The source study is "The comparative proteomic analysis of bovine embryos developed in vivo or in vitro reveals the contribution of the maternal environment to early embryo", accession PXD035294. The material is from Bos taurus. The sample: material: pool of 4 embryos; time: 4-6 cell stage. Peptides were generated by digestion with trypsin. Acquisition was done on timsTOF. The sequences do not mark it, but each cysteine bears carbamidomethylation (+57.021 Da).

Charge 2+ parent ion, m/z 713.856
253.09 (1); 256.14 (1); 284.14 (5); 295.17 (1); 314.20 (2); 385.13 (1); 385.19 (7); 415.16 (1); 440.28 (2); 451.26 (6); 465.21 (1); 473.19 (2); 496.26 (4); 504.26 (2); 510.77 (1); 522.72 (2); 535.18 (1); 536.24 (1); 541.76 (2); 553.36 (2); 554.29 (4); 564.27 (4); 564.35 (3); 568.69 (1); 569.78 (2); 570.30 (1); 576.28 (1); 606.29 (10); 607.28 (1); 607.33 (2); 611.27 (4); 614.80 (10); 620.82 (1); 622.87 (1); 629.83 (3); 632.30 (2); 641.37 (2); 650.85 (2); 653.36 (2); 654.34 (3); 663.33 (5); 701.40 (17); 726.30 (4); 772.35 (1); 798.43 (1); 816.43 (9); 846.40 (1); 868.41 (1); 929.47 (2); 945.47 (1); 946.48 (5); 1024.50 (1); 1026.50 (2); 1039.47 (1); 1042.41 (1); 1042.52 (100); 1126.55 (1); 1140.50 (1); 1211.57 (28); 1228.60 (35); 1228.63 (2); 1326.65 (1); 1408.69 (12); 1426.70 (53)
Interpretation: TPWPEDHIYLR
ID confidence: 0.99
Calculated mass: 1425.7041 Da; Explained intensity: 78%; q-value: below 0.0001; Protein match: NLR family pyrin domain containing 13 (NLRP13, G3MYV6); Location: 143-153; Measured neutral mass: 1425.697 Da
Interpreted peaks:
| m/z | ion |
|---|---|
| 1042.52 | y8 |
| 1426.70 | parent |
| 1228.60 | y9 |
| 1211.57 | y9-NH3 |
| 701.40 | y5 |
| 614.80 | y9++ |
| 606.29 | y9-NH3++ |
| 816.43 | y6 |
| 385.19 | b3 |
| 451.26 | y3 |
| 663.33 | y10++ |
| 284.14 | int. PW |
| 726.30 | b6 |
| 611.27 | b5 |
| 654.34 | y10-H2O++ |
| 564.35 | y4 |
| 798.43 | y6-H2O |
| 1024.50 | y8-H2O |
| 945.47 | y7 |
| 256.14 | int. PW-CO |